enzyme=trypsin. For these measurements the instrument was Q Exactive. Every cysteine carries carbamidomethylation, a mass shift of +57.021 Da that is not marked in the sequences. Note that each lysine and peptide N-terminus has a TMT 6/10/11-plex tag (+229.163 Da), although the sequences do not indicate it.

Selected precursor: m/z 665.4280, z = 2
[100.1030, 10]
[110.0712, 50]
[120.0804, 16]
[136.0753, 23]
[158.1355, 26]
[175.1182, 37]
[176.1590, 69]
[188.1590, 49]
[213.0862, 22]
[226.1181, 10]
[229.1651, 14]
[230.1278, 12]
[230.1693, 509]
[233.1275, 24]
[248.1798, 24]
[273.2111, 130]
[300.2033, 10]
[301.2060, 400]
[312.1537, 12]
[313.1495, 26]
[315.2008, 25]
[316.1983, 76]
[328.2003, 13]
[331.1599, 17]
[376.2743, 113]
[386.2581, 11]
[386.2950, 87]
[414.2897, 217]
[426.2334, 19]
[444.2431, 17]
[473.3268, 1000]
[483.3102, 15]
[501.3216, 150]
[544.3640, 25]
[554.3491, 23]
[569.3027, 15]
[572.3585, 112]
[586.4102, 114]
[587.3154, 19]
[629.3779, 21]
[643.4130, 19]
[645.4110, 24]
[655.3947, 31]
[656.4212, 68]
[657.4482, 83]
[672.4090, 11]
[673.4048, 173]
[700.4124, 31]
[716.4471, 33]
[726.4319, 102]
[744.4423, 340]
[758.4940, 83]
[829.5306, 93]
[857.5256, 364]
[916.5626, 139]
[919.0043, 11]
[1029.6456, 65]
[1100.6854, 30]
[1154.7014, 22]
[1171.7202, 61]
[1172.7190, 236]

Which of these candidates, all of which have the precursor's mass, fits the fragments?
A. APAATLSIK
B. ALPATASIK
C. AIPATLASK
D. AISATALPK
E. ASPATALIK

Pick D, AISATALPK.

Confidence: 99%
Ions assigned:
intact tag: 230.1693
a1: 273.2111
b1: 301.2060
int(SATA): 331.1599
y1: 376.2743
a2: 386.2950
b2: 414.2897
y2: 473.3268
b3-H2O: 483.3102
b3: 501.3216
a4: 544.3640
b4-H2O: 554.3491
b4: 572.3585
y3: 586.4102
a5: 645.4110
b5-H2O: 655.3947
precursor-H2O++: 656.4212
y4: 657.4482
b5: 673.4048
a6: 716.4471
b6-H2O: 726.4319
b6: 744.4423
y5: 758.4940
y6: 829.5306
b7: 857.5256
y7: 916.5626
y8: 1029.6456